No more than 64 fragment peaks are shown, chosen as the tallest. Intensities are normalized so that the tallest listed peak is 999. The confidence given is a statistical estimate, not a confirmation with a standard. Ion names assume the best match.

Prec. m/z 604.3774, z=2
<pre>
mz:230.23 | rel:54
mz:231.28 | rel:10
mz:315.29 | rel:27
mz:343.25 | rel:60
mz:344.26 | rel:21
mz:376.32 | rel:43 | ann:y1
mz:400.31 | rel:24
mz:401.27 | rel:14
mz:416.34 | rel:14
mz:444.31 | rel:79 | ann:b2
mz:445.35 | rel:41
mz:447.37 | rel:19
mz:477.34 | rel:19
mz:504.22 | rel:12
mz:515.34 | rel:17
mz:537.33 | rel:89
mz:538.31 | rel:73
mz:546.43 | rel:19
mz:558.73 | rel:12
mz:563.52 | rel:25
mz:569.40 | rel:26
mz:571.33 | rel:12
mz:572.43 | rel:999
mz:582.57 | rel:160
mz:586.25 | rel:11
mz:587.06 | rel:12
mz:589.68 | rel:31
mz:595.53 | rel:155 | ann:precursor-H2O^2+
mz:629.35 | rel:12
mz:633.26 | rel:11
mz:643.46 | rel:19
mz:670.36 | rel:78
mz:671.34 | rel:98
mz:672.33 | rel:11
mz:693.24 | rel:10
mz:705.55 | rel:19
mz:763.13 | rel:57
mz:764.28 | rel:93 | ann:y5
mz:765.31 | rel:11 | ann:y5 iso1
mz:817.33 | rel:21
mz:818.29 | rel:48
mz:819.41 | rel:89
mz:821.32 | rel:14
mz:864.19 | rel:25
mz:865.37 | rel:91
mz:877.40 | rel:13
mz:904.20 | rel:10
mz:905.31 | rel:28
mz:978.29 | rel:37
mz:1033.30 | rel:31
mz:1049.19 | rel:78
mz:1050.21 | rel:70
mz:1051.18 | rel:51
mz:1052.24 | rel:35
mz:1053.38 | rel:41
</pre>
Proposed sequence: [+229.1629]-TLAM[+15.9949]VAK[+229.1629] (prob. 90%)
Formula: C48[13C]8H100N10[15N]2O14S
Calculated mass: 1206.7412 Da
Mass error: -0.8 ppm
Bonds covered: 2 of 6
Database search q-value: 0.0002
Source protein: Inositol 1,4,5-trisphosphate-gated calcium channel ITPR3 (ITPR3, Q14573)
Order not fixed by the main ion series: T1-L2, A3-A6

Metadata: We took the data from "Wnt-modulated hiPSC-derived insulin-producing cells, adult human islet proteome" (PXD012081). Biological source: Homo sapiens. Sample details: run type: fraction series; material: hiPSC-derived pancreatic endocrine cells and adult pancreatic islets (mixed in TMT pool); extract: basic pH reversed-phase peptide fraction. The protease used was trypsin. Fragmentation by CID; spectra measured on Orbitrap Fusion. The fragment scans are low resolution (about ±0.5 m/z).